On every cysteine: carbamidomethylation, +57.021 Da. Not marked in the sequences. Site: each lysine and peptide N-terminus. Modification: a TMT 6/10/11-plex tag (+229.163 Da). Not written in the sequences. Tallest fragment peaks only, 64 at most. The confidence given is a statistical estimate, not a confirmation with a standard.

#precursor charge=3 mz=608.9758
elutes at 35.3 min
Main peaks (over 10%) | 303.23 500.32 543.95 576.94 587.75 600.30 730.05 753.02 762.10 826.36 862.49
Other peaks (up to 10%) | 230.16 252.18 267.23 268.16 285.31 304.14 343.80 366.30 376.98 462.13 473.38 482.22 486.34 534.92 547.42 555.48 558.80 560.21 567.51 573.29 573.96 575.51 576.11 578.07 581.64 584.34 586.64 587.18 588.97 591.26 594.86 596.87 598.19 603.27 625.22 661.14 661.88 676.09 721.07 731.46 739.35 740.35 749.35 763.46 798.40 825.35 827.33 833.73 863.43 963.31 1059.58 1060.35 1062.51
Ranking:
* GLM[+15.9949]TTIHSYTGDQR (confident, 99%)
Modified residues: oxidation on M3
Precursor error: +0.9 ppm
Share of listed intensity explained: 48%
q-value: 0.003
Observed mass: 1823.906 Da
Order not shown by the fragments: G1-M3, Y9-D12, Q13-R14
Assignments: 303.23 = y2 | 482.22 = y8++ | 500.32 = b7++ | 543.95 = b8++ | 547.42 = b3 | 739.35 = y6 | 740.35 = y6 isotope | 749.35 = b5 | 753.02 = b12-H2O++ | 762.10 = b12++ | 826.36 = y7 | 827.33 = y7 isotope | 862.49 = b6 | 863.43 = b6 isotope

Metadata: The sample was obtained from Paulinella chromatophora. Experimental condition: material: cells; channels: 10 differential centrifugation fractions plus whole cell lysate. Enzymatic digestion was performed using trypsin. Run on Orbitrap Fusion Lumos, fragmented with CID. Fragment m/z values are accurate only to about 0.5.